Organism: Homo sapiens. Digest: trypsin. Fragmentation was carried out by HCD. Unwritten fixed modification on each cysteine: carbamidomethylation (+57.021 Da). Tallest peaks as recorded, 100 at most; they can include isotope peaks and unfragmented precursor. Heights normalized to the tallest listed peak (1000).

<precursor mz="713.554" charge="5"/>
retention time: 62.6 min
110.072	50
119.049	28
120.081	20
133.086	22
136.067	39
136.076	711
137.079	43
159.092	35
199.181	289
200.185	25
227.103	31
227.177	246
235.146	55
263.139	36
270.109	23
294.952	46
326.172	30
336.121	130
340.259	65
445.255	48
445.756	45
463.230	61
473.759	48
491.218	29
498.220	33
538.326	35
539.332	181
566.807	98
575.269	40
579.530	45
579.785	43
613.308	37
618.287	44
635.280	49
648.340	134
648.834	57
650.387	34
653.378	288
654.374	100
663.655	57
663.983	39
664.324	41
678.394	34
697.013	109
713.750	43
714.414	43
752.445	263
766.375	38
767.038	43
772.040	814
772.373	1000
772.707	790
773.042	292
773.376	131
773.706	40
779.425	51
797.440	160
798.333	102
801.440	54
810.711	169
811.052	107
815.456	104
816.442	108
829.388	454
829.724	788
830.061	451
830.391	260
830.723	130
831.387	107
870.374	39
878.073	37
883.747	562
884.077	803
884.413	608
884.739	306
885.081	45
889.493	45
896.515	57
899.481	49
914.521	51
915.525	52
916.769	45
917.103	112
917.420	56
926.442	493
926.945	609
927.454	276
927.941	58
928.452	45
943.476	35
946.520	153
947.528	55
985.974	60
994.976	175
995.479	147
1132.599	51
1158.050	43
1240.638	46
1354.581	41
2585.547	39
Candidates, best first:
1. LLLASTSEVYGDPEVHPQSEDYWGHVNPIGPR picked at isotope +1 (prob. 90%)
Calculated mass: 3561.7165 Da
Backbone bonds with an ion: 15 of 31
Source protein: UDP-glucuronic acid decarboxylase 1 (UXS1, Q8NBZ7)
Residues: 197-228
Measured neutral mass: 3562.734 Da (M+1 peak)
Residues whose order the peaks leave open: A4-E8, G11-D12, P13-V15, P17-D21, P28-R32
Fragment matches: 539.332 = y5; 653.378 = y6; 752.445 = y7; 889.493 = y8; 445.255 = y8^2+; 946.520 = y9; 473.759 = y9^2+; 1132.599 = y10; 566.807 = y10^2+; 648.340 = y11^2+; 926.442 = y16^2+; 994.976 = y17^2+; 663.655 = y17^3+; 772.040 = y20^3+; 829.388 = y22^3+; 883.747 = y23^3+; 916.769 = y24^3+; 227.177 = b2; 340.259 = b3; 815.456 = b8; 914.521 = b9; 985.974 = y17-H2O^2+; 797.440 = b8-H2O; 896.515 = b9-H2O; 199.181 = a2; 227.103 = int(PE); 235.146 = int(VY-CO); 263.139 = int(VY); 270.109 = int(GDP); 326.172 = int(PEV); 336.121 = int(YGD); 463.230 = int(PEVH); 110.072 = immonium H; 136.076 = immonium Y; 159.092 = immonium W; 137.079 = immonium Y isotope; 200.185 = a2 isotope; 445.756 = y8^2+ isotope; 663.983 = y17^3+ isotope; 772.373 = y20^3+ isotope; 772.707 = y20^3+ 2nd isotope; 773.042 = y20^3+ 3rd isotope; 829.724 = y22^3+ isotope; 830.061 = y22^3+ 2nd isotope; 830.391 = y22^3+ 3rd isotope; 884.077 = y23^3+ isotope; 884.413 = y23^3+ 2nd isotope; 915.525 = b9 isotope; 917.103 = y24^3+ isotope; 926.945 = y16^2+ isotope; 927.454 = y16^2+ 2nd isotope; 947.528 = y9 isotope; 995.479 = y17^2+ isotope